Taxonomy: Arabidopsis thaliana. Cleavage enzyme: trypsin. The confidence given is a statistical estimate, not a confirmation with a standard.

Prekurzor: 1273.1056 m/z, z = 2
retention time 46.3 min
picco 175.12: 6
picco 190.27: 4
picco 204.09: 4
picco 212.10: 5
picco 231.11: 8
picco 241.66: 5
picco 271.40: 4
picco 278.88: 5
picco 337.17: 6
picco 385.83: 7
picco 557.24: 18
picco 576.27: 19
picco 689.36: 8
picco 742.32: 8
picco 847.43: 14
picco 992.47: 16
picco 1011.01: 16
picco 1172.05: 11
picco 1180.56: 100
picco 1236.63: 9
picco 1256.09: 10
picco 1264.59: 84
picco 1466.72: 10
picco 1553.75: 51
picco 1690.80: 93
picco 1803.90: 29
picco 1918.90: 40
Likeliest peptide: NAPNMVDIHSTEEFLSALSGAGER
How sure: good, 90%
Mods: none
Monoisotopic mass: 2544.1915 Da
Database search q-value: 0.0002
Precursor neutral mass: 2544.197 Da
Assigned peaks: 175.12 = y1, 212.10 = int(PN), 576.27 = y6, 689.36 = y7, 742.32 = b7, 847.43 = y9, 992.47 = b9, 1172.05 = y22-NH3^2, 1180.56 = b11, 1236.63 = y12, 1264.59 = p-NH3^2, 1466.72 = y14, 1553.75 = y15, 1690.80 = y16, 1803.90 = y17, 1918.90 = y18